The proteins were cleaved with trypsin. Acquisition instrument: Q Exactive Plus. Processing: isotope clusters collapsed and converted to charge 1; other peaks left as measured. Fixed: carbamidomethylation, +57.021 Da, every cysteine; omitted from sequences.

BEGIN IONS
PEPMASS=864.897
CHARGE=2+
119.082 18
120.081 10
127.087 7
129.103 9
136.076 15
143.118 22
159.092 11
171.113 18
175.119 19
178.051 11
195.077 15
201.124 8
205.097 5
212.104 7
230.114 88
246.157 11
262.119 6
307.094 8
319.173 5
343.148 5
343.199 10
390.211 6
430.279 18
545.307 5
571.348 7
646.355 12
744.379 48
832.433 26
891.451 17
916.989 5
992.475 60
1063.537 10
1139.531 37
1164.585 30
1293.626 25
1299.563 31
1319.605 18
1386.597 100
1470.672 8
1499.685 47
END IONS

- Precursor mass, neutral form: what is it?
  M = (m/z − 1.00728) × 2 = 1727.779 Da.

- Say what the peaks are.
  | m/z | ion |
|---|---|
| 175.119 | y1 |
| 246.157 | y2 |
| 430.279 | y4 |
| 545.307 | y5 |
| 646.355 | y6 |
| 832.433 | y7 |
| 992.475 | y8 |
| 1139.531 | y9 |
| 1299.563 | y10 |
| 1386.597 | y11 |
| 1499.685 | y12 |
| 230.114 | b2 |
| 343.199 | b3 |
| 212.104 | b2-18 |
| 201.124 | internal-IS |
| 120.081 | imm(F) |
| 159.092 | imm(W) |

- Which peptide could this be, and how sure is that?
  TQISCFCWTDAIAR, confident

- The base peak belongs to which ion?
  m/z 1386.597 is y11: the last 11 residues (SCFCWTDAIAR), charge 1+.